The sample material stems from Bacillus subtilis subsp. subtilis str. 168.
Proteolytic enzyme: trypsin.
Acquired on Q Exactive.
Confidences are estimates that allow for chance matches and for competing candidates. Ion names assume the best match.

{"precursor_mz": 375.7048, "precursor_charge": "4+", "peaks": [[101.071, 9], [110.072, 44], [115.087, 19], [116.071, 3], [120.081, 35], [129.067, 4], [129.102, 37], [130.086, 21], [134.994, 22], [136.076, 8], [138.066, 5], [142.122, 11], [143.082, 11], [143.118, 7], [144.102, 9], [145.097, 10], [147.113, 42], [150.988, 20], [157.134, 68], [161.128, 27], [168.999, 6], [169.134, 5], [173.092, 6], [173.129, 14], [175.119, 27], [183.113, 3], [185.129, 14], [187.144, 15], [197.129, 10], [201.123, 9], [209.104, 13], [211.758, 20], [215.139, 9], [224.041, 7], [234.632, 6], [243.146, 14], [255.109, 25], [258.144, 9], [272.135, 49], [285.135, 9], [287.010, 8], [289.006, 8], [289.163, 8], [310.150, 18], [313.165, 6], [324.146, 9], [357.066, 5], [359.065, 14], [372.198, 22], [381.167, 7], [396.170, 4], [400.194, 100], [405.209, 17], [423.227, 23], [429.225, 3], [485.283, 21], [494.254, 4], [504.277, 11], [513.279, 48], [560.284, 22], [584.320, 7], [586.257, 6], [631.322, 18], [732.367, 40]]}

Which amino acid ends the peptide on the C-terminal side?
The residue is lysine (K).

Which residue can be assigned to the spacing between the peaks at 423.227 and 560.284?
Here the gap is 137.057, a match for histidine (H) with its residue mass of 137.059.

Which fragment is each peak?
147.113 is y1 +K, 423.227 is y3 +FE, 560.284 is y4 +H, 631.322 is y5 +A, 732.367 is y6 +T, 272.135 is b2 +DR, 400.194 is b3 +Q, 513.279 is b4 +I, 584.320 is b5 +A, 129.102 is y1-H2O, 130.086 is y1-NH3, 258.144 is y2-H2O, 405.209 is y3-H2O, 255.109 is b2-NH3, 372.198 is a3, 485.283 is a4, 115.087 is internal AA-CO, 143.082 is internal AA, 145.097 is internal TA-CO, 157.134 is internal IA-CO, 173.092 is internal TA, 185.129 is internal IA, 187.144 is internal LT-CO, 197.129 is internal LT-H2O, 209.104 is internal AH, 215.139 is internal LT, 285.135 is internal HF, 310.150 is internal TAH, 101.071 is immonium Q, 110.072 is immonium H, 120.081 is immonium F

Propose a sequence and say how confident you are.
1) DRQIAALTAHFEK (prob. 99%)

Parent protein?
Putative NAD(P)H nitroreductase YdgI (ydgI, P96707), residues 113 to 125.

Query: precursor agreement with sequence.
Calculation gives m/z 375.7046, hence an error of +0.6 ppm.